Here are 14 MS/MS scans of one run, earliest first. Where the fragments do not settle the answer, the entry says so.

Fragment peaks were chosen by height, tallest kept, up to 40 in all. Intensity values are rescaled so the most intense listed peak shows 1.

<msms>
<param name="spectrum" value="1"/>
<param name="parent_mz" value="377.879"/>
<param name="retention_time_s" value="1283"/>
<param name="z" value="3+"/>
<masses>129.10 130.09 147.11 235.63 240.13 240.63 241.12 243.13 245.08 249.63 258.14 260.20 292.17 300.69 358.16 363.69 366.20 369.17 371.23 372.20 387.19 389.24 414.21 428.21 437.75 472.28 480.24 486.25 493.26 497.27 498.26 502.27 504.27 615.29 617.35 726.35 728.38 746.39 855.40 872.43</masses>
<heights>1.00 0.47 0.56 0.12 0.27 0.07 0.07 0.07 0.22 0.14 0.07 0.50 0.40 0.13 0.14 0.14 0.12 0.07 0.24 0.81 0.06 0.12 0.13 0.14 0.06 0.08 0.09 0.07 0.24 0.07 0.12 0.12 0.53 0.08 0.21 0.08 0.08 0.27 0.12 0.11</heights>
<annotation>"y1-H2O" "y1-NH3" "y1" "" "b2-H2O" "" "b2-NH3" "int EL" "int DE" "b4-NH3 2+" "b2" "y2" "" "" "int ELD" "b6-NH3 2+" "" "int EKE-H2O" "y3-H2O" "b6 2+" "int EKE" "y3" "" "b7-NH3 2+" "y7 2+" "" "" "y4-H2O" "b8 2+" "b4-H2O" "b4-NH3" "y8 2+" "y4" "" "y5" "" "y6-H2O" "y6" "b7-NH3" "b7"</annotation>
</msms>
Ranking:
#1 KEKELDELK: 99%
Matched intensity: 84%
Bond coverage: 8 of 8
Stretches of unproven order: none

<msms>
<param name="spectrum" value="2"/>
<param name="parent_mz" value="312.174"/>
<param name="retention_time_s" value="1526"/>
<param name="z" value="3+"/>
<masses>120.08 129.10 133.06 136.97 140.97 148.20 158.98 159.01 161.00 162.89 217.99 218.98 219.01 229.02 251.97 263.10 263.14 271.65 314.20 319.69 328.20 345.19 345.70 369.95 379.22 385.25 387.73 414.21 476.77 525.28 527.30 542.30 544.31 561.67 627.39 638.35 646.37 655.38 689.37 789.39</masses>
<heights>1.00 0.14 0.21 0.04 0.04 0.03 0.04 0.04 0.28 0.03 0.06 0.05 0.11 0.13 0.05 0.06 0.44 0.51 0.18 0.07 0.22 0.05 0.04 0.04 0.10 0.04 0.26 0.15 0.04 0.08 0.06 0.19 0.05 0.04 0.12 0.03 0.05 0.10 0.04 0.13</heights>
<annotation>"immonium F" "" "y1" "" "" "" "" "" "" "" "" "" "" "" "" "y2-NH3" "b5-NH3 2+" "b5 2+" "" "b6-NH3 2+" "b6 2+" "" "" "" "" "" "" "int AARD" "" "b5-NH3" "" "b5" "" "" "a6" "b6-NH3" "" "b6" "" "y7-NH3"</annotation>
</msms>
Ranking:
#1 KAARDIFN: 90%
Matched intensity: 62%
Bond coverage: 3 of 7
Stretches of unproven order: K1-D5

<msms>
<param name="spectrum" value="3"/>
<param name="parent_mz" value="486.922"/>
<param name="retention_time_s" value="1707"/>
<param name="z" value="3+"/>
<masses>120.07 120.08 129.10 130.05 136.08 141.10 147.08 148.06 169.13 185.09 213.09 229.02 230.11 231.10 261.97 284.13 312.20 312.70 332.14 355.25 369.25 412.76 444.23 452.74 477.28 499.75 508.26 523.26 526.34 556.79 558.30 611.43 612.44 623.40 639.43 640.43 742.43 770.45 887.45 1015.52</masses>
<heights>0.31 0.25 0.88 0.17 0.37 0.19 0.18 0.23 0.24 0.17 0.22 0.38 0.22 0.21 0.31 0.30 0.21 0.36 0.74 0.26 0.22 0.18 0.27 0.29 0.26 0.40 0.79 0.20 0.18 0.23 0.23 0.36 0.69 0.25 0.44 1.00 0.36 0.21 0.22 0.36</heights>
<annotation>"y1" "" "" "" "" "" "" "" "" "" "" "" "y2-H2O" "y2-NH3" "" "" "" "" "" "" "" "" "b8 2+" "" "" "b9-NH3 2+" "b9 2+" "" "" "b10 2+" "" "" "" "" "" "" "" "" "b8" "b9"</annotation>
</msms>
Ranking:
#1 KSREDLSAQPVQT: 90%
Matched intensity: 23%
Bond coverage: 4 of 12
Stretches of unproven order: K1-A8, V11-Q12

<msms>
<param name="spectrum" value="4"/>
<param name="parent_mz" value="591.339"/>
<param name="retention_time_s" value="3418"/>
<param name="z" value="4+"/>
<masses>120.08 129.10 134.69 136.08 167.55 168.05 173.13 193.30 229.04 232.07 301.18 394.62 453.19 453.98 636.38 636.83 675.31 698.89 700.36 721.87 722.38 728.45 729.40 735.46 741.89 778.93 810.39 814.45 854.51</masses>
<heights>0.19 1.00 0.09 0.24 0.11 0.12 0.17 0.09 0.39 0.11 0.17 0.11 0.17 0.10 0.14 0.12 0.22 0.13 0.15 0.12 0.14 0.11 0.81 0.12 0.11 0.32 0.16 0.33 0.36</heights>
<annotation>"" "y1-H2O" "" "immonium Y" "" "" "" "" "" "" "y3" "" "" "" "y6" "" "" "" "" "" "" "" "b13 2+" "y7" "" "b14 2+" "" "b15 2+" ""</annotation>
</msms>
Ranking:
#1 KVRGVDRTPYLGDVAVVVHPGK: 60%

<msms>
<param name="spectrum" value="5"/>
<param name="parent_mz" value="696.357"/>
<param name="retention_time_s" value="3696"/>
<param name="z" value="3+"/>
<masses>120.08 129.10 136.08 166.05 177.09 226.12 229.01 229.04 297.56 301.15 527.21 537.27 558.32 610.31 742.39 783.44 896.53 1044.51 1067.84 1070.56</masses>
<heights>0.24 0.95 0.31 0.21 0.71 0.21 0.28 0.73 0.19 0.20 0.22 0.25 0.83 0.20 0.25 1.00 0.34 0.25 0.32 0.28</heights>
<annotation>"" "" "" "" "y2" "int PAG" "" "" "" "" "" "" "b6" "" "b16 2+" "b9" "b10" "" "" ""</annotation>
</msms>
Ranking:
#1 KSATAVPAGLGATEQTQEGLTG: 60%

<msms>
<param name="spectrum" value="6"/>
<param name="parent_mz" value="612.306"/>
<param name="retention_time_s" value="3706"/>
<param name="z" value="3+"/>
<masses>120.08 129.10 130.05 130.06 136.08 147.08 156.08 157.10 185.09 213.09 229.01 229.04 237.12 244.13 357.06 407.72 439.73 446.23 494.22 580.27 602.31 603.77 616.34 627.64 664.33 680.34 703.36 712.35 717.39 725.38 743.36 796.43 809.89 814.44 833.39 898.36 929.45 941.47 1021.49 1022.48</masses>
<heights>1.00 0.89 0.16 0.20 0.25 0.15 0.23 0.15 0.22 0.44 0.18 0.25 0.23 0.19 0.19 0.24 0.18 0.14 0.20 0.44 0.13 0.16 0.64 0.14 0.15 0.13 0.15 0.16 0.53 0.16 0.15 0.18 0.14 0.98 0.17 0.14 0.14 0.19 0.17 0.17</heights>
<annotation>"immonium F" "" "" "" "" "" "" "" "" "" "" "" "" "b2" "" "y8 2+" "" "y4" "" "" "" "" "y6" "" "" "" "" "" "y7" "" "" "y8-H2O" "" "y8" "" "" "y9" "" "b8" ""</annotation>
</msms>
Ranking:
#1 KDKWSNFDPTGLERAA: 90%
Matched intensity: 39%
Bond coverage: 6 of 15
Stretches of unproven order: K1-D2, K3-F7, G11-L12, E13-A16

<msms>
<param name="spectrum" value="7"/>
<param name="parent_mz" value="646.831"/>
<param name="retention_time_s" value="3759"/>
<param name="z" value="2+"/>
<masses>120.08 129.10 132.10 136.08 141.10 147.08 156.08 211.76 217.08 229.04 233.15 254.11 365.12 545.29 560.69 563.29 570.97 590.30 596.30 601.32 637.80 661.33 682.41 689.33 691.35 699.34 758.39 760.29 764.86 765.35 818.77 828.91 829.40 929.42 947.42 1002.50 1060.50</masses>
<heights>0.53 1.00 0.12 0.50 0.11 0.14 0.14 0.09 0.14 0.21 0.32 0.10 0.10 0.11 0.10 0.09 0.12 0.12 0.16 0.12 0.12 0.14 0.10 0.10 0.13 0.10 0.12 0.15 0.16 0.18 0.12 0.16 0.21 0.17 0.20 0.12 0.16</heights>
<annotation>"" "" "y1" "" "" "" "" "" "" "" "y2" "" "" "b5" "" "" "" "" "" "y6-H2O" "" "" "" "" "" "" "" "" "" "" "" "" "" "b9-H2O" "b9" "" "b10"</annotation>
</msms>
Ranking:
#1 KSSELEGDTITL: 90%
Matched intensity: 18%
Bond coverage: 4 of 11
Stretches of unproven order: K1-L5, E6-T9

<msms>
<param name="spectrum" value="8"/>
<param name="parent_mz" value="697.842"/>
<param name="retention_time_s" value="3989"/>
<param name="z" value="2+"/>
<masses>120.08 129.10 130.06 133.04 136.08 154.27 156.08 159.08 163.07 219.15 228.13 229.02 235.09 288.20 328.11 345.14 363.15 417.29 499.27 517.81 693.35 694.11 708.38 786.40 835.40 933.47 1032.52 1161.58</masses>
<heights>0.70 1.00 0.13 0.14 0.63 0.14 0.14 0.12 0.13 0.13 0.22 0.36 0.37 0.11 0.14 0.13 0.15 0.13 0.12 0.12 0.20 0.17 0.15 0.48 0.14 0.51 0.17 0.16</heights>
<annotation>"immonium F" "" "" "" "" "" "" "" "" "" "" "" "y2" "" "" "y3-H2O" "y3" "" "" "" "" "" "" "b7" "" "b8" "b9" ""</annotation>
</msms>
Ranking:
#1 KNEDSLVFVQTD: 90%
Matched intensity: 35%
Bond coverage: 4 of 11
Stretches of unproven order: K1-V7, T11-D12

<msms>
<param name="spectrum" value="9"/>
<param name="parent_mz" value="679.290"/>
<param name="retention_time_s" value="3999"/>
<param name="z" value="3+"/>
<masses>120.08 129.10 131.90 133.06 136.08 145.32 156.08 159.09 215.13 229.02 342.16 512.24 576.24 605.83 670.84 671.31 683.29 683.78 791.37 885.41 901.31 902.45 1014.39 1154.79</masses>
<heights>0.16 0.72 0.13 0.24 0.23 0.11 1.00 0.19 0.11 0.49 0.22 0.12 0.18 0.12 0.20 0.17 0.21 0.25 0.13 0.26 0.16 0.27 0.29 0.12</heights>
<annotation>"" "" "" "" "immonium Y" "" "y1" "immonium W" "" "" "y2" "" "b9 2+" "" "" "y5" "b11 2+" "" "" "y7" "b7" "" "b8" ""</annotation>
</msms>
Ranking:
#1 KSC(+57.02)C(+57.02)DYSLHVDISEWH: 90%
Matched intensity: 48%
Bond coverage: 6 of 15
Stretches of unproven order: K1-S7, V10-D11, I12-E14

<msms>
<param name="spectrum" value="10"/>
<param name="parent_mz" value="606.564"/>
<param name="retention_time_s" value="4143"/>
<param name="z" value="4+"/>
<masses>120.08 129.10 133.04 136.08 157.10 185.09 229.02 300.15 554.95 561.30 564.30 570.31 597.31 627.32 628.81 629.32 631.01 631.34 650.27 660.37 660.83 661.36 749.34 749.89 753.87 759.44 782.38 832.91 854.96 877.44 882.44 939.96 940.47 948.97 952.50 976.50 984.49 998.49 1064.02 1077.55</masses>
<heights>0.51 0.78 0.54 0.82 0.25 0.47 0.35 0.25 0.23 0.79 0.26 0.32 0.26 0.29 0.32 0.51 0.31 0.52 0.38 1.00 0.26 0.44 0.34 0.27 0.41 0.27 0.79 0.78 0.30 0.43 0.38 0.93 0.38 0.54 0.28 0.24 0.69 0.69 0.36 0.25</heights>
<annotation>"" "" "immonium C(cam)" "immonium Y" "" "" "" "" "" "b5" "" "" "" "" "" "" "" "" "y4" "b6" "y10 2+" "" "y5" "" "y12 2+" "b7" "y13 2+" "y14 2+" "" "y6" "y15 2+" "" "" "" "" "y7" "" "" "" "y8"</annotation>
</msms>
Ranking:
#1 KTAPYVVTGSVDQTVKVWEC(+57.02)R: 99%
Matched intensity: 42%
Bond coverage: 11 of 20
Stretches of unproven order: K1-Y5, S10-V11, D12-Q13, W18-R21

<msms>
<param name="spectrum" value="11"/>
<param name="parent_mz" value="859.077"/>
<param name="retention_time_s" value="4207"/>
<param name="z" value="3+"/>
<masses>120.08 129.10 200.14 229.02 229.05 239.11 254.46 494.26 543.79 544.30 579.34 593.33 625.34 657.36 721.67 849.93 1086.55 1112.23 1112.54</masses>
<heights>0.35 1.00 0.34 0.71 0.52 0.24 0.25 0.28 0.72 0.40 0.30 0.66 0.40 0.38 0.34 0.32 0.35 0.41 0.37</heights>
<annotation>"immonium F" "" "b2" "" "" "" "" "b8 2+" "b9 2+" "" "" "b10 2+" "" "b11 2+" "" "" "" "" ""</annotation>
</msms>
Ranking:
#1 KARQYPWGVVQVENENHC(+57.02)DFV: 90%
Matched intensity: 33%
Bond coverage: 5 of 20
Stretches of unproven order: K1-A2, R3-G8, V12-V21

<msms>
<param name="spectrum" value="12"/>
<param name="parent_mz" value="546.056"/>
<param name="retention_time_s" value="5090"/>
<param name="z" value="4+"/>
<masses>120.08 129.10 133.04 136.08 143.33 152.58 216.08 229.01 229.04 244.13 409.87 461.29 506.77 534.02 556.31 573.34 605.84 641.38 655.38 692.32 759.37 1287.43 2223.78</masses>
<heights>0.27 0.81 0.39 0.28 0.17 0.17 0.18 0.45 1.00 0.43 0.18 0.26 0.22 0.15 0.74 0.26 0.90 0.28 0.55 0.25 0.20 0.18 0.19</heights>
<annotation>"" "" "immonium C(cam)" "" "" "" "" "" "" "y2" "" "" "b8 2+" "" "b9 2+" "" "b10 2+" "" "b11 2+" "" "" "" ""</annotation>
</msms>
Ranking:
#1 KEELQDRLVVVLC(+57.02)NLKPQ: 90%
Matched intensity: 38%
Bond coverage: 5 of 17
Stretches of unproven order: K1-L8, L12-K16, P17-Q18

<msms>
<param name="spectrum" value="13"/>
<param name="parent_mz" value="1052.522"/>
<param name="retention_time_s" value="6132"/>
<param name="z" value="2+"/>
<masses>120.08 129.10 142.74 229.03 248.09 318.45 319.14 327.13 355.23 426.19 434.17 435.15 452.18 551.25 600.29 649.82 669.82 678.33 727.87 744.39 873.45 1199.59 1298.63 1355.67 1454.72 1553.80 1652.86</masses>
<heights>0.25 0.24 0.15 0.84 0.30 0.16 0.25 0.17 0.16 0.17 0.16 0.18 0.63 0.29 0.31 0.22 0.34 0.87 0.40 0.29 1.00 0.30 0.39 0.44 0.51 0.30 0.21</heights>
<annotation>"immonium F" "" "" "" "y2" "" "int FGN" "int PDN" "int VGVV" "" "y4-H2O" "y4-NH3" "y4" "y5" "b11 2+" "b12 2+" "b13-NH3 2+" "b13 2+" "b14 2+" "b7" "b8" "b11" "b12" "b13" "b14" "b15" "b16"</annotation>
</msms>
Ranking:
#1 KGMSLNLEPDNVGVVVFGND: 90%
Matched intensity: 84%
Bond coverage: 9 of 19
Stretches of unproven order: K1-L7, P9-N11, F17-G18, N19-D20

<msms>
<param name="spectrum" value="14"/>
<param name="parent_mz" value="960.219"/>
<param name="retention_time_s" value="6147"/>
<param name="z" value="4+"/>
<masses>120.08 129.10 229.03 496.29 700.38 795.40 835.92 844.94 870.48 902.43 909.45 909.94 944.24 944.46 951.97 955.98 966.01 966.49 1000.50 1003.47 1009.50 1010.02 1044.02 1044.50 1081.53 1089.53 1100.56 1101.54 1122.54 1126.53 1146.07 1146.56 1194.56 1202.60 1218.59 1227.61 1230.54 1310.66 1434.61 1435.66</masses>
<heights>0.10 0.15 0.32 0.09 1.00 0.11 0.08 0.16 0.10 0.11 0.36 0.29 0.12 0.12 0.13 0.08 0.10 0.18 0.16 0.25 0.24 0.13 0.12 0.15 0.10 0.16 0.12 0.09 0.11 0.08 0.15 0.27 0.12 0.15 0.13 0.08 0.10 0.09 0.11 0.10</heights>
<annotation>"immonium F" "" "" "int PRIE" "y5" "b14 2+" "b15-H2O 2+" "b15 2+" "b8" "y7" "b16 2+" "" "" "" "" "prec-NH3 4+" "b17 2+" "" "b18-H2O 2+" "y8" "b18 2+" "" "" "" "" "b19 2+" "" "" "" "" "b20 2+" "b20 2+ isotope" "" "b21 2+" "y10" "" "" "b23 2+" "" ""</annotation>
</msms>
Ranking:
#1 KSSNRTPVVQEFESVELSC(+57.02)IITDSQTSDPRIEW: 90%
Matched intensity: 59%
Bond coverage: 13 of 32
Stretches of unproven order: K1-V8, V9-S14, T22-D23, S24-Q25, S27-D28, P29-W33

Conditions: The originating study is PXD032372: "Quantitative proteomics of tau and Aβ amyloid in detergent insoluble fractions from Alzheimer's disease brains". Sample from Homo sapiens. The protease here was Lys-N. The instrument was Orbitrap Eclipse, and the fragmentation method was HCD.